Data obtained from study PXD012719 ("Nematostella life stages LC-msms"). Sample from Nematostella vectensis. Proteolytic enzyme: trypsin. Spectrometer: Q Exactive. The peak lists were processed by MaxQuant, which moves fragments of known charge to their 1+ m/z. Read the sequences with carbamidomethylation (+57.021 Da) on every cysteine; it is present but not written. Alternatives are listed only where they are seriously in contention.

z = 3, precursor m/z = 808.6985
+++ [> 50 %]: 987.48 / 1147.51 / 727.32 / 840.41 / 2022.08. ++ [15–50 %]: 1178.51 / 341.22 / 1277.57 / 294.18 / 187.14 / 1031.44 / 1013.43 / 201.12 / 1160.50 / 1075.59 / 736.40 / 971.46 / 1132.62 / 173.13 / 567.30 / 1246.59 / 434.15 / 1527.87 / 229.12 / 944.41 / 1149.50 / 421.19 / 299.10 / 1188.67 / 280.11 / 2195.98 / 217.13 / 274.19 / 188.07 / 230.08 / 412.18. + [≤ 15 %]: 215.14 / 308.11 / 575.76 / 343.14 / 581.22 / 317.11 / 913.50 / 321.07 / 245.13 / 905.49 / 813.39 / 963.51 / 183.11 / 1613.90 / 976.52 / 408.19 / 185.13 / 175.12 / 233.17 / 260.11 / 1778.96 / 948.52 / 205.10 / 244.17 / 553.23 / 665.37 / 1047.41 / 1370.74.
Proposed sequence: IDYGTGHEASFVCFLCCLFK
ID confidence: firm, 99%
Alternatives: none close
Theoretical neutral mass: 2423.0748 Da
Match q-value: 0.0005
Precursor neutral mass: 2423.074 Da
Matched peaks: 294.18: y2 | 567.30: y4 | 727.32: y5 | 840.41: y6 | 987.48: y7 | 1147.51: y8 | 1246.59: y9 | 2195.98: y18 | 229.12: b2 | 944.41: b9 | 1031.44: b10 | 1178.51: b11 | 1277.57: b12 | 1013.43: b10-H2O | 1160.50: b11-H2O | 201.12: a2 | 260.11: int(VC) | 280.11: int(CF-CO) | 308.11: int(CF) | 321.07: int(CC) | 421.19: int(CFL) | 434.15: int(LCC) | 581.22: int(CFLC)